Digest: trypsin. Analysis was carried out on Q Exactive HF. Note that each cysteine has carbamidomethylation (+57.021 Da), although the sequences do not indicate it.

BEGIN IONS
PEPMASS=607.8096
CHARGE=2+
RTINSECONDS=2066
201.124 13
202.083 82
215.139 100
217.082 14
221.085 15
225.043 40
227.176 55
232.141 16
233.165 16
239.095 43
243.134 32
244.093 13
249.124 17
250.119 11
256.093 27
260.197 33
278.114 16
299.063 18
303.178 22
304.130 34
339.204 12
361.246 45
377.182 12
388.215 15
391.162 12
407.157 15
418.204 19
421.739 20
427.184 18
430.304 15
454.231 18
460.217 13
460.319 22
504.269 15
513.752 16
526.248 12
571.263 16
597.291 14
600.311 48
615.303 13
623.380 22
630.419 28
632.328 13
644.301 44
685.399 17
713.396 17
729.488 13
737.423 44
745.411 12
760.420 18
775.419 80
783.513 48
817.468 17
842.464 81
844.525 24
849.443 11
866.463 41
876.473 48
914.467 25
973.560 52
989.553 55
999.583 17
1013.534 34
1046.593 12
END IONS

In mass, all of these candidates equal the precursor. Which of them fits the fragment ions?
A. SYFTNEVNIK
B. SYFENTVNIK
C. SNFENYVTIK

The answer is SNFENYVTIK, option C.

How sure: 99%
Peak annotations:
mz,ion
260.197,y2 +IK
361.246,y3 +T
460.319,y4 +V
623.380,y5 +Y
737.423,y6 +N
866.463,y7 +E
1013.534,y8 +F
202.083,b2 +SN
849.443,y7-NH3